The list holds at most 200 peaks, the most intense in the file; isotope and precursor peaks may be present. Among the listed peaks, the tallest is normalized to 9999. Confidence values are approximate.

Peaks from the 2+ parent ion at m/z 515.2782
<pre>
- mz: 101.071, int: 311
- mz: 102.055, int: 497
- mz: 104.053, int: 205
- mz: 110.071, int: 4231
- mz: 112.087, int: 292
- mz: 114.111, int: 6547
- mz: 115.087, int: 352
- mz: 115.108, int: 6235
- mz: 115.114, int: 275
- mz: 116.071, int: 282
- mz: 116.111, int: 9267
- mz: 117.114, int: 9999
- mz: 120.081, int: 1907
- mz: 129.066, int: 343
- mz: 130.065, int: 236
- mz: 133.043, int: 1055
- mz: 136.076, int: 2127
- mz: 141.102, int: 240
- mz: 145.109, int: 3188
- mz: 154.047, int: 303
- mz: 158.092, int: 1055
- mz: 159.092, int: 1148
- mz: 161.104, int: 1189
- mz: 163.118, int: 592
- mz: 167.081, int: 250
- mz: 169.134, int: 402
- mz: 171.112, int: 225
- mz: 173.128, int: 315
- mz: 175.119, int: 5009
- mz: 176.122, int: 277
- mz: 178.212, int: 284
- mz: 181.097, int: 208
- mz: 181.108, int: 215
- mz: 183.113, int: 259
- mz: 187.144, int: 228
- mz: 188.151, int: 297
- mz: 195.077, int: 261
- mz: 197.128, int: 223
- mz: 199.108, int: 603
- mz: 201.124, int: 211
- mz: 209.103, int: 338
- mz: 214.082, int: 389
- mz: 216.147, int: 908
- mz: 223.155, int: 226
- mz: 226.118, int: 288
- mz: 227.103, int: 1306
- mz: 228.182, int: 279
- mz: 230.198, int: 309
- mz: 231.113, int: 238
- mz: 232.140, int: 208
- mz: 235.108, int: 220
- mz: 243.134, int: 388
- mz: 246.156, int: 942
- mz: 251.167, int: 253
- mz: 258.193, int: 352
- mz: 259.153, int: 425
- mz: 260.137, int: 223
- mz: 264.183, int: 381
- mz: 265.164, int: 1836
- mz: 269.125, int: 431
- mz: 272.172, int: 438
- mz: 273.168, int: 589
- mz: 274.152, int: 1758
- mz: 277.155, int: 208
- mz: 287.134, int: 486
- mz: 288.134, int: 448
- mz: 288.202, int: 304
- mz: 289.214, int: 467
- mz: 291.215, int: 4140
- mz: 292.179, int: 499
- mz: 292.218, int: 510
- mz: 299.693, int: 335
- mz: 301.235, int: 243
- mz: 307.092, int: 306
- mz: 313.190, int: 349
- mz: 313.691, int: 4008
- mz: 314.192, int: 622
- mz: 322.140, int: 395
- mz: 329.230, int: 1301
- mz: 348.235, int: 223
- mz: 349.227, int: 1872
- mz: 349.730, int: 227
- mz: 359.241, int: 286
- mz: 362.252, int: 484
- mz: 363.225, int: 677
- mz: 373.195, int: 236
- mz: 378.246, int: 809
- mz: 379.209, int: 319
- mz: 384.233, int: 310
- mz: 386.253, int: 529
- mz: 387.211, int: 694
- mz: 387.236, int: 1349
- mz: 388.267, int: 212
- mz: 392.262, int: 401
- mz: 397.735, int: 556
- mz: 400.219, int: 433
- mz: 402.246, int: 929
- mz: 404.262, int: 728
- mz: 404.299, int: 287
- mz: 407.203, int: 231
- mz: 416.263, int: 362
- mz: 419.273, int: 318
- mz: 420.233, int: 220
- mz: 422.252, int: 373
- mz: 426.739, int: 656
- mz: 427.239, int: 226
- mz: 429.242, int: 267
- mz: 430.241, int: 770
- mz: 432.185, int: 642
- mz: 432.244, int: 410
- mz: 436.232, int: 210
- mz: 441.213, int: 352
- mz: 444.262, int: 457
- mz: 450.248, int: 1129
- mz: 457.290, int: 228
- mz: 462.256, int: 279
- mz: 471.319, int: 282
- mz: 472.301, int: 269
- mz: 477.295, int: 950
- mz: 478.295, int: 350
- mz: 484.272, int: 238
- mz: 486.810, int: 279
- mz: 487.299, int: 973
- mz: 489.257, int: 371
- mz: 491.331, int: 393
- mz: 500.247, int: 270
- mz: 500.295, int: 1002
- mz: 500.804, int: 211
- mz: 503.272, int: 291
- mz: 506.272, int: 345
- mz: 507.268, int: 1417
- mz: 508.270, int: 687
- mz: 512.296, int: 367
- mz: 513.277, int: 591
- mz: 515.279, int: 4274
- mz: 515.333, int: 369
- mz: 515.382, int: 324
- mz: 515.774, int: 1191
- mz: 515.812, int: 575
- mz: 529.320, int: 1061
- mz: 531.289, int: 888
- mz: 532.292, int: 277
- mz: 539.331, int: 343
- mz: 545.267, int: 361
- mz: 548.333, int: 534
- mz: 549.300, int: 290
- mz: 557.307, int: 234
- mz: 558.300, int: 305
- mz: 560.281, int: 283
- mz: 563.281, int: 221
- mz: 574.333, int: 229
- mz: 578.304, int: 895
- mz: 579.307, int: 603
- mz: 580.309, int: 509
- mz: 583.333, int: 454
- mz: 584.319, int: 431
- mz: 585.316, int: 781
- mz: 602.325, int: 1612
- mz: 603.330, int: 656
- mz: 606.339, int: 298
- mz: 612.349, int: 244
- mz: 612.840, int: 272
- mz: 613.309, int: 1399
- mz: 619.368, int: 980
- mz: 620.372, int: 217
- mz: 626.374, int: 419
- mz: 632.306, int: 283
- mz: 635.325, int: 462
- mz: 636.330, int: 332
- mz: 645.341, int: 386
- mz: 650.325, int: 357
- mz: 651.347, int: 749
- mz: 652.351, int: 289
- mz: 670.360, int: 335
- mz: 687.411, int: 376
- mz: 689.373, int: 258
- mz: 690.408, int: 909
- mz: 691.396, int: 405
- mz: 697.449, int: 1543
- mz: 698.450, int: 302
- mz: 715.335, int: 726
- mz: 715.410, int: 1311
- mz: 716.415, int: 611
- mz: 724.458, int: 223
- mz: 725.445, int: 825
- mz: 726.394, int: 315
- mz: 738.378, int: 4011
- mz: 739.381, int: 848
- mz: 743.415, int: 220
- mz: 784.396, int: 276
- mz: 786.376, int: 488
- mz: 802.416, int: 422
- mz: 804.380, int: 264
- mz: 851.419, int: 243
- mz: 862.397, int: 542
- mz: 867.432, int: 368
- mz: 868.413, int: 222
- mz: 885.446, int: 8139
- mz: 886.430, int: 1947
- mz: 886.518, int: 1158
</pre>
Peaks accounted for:
117.114: reporter ion
116.111: reporter ion
114.111: reporter ion
115.108: reporter ion
175.119: y1
515.279: parent²⁺
738.378: y6
145.109: tag ion
136.076: imm Y
120.081: imm F
613.309: b4
450.248: b3
158.092: y1-NH3
739.381: y6 M+1
585.316: a4
651.347: y5
292.179: b1
102.055: imm E
287.134: y2-NH3
400.219: y3-NH3
264.183: a1
422.252: a3
506.272: parent-H2O²⁺
379.209: b2
726.394: b5
112.087: imm R-NH3
652.351: y5 M+1
176.122: y1 M+1
115.114: reporter ion
563.281: y4-NH3
Suggested sequence: [iTRAQ4plex]-FSAYLER, 95%
Modified residues: an iTRAQ 4-plex tag on the N-terminus
Monoisotopic mass: 1028.5413 Da
Error: +0.5 ppm
Cleavages seen: 6 of 6
Organism: Mus musculus

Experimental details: The material is from Mus musculus. Experimental condition: material: sperm; itraq mix: Cmtm4 knockout and wild type. Protein digestion was performed with trypsin. Note that the instrument was Q Exactive.